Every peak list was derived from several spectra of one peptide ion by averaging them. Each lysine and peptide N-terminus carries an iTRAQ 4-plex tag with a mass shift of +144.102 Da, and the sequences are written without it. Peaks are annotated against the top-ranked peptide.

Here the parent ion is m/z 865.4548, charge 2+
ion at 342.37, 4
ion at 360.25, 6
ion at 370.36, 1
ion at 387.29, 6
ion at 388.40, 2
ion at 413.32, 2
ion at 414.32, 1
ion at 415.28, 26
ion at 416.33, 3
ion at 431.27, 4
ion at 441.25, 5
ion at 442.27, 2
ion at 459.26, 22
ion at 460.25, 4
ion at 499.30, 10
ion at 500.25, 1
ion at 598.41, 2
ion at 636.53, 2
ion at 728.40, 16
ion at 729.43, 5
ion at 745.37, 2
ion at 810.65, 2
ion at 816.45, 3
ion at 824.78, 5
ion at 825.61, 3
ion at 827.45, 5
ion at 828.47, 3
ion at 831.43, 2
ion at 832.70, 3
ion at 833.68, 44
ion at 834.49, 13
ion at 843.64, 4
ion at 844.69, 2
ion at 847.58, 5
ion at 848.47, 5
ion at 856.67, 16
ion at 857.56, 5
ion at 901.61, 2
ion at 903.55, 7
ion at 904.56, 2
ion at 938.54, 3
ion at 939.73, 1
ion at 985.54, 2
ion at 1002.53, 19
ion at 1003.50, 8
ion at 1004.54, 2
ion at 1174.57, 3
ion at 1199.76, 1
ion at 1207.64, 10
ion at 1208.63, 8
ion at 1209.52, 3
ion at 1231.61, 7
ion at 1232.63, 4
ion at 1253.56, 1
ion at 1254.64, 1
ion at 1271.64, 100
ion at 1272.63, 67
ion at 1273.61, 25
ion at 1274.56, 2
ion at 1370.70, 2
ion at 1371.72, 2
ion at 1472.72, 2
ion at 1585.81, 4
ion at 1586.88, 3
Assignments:
499.30	y5
598.41	y6
745.37	y7
816.45	y8
903.55	y9
1002.53	y10
1174.57	y12
1271.64	y13
360.25	b2
459.26	b3
728.40	b6
827.45	b7
1231.61	b11
441.25	b3-H2O
431.27	a3
856.67	parent-H2O++
460.25	b3 iso1
500.25	y5 iso1
729.43	b6 iso1
828.47	b7 iso1
904.56	y9 iso1
1003.50	y10 iso1
1232.63	b11 iso1
1272.63	y13 iso1
Interpretation: NTVPGDVSAM(+15.99)VPGGIR (prob. 0.99)
Mods: oxidation on M10 | Chemical formula: C70[13C]3H124N21[15N]O24S | Share of listed intensity explained: 60% | Order not fixed by the main ion series: N1-T2, G5-D6, P12-R16

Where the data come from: Species sampled: Arabidopsis thaliana. The spectra were recorded with CID fragmentation. Fragment masses are of low resolution, good to about 0.5 m/z.